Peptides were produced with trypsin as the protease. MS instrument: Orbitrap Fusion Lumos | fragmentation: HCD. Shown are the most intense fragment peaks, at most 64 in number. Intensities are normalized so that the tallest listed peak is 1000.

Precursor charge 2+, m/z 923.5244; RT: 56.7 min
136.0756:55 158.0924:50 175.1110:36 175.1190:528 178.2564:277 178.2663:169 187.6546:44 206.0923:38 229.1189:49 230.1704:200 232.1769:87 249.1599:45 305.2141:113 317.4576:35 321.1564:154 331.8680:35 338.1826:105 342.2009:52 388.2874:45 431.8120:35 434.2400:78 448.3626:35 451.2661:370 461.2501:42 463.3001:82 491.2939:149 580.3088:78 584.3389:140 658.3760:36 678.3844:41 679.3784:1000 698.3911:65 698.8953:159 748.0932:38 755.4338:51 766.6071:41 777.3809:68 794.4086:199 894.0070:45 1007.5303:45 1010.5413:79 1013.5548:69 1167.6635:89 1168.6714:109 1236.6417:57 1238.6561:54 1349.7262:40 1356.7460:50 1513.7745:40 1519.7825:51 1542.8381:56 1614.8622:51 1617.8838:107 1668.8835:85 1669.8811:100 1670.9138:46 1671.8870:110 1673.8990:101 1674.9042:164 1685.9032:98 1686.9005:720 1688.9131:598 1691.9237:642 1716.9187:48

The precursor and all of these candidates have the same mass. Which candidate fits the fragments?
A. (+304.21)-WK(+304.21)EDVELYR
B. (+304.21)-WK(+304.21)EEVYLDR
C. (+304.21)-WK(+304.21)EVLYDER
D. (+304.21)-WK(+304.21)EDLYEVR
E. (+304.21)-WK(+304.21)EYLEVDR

Choice A ((+304.21)-WK(+304.21)EDVELYR). Ion matches (b and y): 11 for A, 4 for B, 4 for C, 7 for D and 4 for E.

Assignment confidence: confident
Peaks accounted for: y5 = 679.3784; y1 = 175.1190; y3 = 451.2661; y6 = 794.4086; y2-NH3 = 321.1564; b1 = 491.2939; b4 2+ = 584.3389; whole tag = 305.2141; b4 13C = 1168.6714; y2 = 338.1826; b4 = 1167.6635; a1 = 463.3001; y4 = 580.3088; y3-NH3 = 434.2400; y6-NH3 = 777.3809; b6 2+ = 698.3911; imm(Y) = 136.0756; int VEL = 342.2009; y1-NH3 = 158.0924; y8 2+ = 678.3844